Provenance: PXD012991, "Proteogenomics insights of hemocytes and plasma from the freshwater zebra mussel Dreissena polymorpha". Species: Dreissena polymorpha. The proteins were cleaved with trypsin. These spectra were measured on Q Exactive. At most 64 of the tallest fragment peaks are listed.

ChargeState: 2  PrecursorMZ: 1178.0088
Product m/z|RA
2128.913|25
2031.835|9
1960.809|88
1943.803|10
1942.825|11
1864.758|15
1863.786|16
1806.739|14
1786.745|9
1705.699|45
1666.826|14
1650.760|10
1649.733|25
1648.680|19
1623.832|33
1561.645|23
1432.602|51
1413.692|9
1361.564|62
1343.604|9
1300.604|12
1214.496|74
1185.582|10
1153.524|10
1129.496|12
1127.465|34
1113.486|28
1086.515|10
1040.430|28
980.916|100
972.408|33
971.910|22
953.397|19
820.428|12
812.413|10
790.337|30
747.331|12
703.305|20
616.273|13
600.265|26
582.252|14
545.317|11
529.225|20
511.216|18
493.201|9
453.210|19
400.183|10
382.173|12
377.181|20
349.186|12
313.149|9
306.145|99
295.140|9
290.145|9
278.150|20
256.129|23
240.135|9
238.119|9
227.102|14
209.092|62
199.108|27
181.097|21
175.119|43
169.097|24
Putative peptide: EPPAPGTGSEAFSSSYSSYYDR, confident
Modified residues: none
Explained intensity: 74%
Backbone bonds with an ion: 19 of 21
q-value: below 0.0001
Residues the ladder does not order: P3-A4, P5-G6
Annotation:
175.119  y_1+
290.145  y_2+
453.210  y_3+
616.273  y_4+
703.305  y_5+
790.337  y_6+
953.397  y_7+
1040.430  y_8+
1127.465  y_9+
1214.496  y_10+
1361.564  y_11+
1432.602  y_12+
1561.645  y_13+
1648.680  y_14+
1705.699  y_15+
1806.739  y_16+
1960.809  y_18+
980.916  y_18++
2128.913  y_20+
1113.486  y_21++
227.102  b_2+
1942.825  y_18-H2O+
1943.803  y_18-NH3+
971.910  y_18-H2O++
972.408  y_18-NH3++
209.092  b_2-H2O+
306.145  b_3-H2O+
377.181  b_4-H2O+
199.108  a_2+
169.097  int PA
238.119  int PGT-H2O
256.129  int PGT
313.149  int PGTG
400.183  int PGTGS
529.225  int PGTGSE